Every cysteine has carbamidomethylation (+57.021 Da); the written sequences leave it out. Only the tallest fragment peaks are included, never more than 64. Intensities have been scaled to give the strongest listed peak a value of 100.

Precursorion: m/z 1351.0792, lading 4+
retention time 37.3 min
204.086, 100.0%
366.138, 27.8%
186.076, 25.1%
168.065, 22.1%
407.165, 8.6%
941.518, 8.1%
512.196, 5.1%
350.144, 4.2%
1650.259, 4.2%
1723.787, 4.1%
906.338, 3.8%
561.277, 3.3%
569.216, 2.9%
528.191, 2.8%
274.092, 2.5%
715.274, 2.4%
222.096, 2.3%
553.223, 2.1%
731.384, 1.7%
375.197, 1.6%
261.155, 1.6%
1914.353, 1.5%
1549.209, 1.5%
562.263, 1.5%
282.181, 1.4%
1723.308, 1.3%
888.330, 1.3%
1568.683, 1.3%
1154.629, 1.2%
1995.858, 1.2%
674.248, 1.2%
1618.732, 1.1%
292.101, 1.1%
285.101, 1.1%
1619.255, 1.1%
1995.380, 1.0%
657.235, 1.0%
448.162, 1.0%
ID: unassigned
Observed mass: 5400.288 Da

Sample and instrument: The proteins had been digested by trypsin. Fragmentation mode: HCD.